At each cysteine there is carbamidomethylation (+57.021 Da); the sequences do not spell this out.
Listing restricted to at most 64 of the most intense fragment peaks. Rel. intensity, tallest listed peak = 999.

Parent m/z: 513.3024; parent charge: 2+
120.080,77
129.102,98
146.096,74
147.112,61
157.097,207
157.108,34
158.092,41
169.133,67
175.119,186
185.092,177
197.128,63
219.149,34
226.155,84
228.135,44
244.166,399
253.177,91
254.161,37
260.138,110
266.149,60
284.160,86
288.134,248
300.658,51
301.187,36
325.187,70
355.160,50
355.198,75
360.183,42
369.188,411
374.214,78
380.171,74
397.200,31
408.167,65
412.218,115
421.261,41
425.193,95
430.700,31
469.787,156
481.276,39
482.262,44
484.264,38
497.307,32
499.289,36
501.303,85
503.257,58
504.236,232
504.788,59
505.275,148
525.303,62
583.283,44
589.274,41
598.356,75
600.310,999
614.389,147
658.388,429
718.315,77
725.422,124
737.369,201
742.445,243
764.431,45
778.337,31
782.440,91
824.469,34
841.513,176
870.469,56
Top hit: SPVQIKEPK [0.99]
Mass error: -1.4 ppm
Measured neutral mass: 1024.590 Da
Ion assignments: y1 at 147.11; y2 at 244.17; y4 at 501.30; y5 at 614.39; y6 at 742.45; y7 at 841.51; y7 2+ at 421.26; y8 2+ at 469.79; b2 at 185.09; b3 at 284.16; b4 at 412.22; b5 at 525.30; b7 at 782.44; y1-H2O at 129.10; y2-H2O at 226.16; y3-H2O at 355.20; y6-NH3 at 725.42; b3-H2O at 266.15; b7-H2O at 764.43; a2 at 157.10; a5 at 497.31; parent-NH3 2+ at 504.79; int PVQ at 325.19; int QIKE at 499.29

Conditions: Peptides were produced with trypsin as the protease. Data were collected on Orbitrap Fusion.